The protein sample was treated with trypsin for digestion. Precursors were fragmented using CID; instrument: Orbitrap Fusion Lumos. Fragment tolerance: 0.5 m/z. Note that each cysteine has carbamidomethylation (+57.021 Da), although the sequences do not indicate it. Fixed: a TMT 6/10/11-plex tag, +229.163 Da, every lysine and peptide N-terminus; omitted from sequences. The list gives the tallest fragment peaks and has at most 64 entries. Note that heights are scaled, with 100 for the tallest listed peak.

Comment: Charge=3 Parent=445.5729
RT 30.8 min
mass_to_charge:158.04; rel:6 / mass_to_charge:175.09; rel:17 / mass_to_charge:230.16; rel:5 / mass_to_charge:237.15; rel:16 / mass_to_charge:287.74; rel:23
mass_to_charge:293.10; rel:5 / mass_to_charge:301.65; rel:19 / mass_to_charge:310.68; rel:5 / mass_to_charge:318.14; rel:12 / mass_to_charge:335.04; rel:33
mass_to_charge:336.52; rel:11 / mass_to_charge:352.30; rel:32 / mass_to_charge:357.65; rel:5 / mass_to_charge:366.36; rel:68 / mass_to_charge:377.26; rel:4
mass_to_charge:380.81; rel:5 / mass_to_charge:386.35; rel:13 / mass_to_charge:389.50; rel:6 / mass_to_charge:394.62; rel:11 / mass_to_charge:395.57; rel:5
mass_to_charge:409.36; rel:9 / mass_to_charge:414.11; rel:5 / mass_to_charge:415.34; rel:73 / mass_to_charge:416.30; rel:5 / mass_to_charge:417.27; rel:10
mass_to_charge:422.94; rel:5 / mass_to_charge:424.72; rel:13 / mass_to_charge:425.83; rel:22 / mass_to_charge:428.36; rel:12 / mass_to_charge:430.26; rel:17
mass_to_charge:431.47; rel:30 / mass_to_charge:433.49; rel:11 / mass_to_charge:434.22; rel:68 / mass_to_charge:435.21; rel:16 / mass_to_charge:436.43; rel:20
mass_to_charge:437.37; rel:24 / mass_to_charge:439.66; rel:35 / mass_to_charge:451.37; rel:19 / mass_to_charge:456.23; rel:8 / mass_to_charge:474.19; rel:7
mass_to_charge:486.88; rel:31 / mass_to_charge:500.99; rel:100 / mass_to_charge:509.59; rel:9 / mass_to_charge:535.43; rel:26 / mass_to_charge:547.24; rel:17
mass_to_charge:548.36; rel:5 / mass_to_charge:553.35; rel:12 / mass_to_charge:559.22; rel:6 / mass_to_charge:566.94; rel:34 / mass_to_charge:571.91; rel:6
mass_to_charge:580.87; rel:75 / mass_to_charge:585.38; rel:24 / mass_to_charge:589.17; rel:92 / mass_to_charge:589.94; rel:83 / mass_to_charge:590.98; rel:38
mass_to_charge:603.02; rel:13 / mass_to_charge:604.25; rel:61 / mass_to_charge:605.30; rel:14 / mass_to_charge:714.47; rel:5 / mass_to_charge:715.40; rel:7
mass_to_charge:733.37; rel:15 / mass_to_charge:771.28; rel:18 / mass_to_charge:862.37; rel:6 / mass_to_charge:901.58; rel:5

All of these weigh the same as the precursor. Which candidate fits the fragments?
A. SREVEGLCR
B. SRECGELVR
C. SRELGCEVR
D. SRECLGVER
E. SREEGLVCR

E: SREEGLVCR. Matched fragment ions of the b and y series: 12 for A, 8 for B, 11 for C, 9 for D and 17 for E.

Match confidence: confident, 99%
Explained peaks: 158.04 y1-17 | 175.09 y1 | 237.15 b2^2 | 301.65 b3^2 | 318.14 y2-17 | 335.04 y2 | 366.36 b4^2 | 394.62 b5^2 | 431.47 y7^2 | 434.22 y3 | 435.21 y3 isotope | 439.66 prec-18^3 | 451.37 b6^2 | 456.23 b2-17 | 500.99 b7^2 | 509.59 y8^2 | 547.24 y4 | 548.36 y4 isotope | 571.91 b8-18^2 | 580.87 b8^2 | 604.25 y5 | 605.30 y5 isotope | 733.37 y6 | 862.37 y7 | 901.58 b6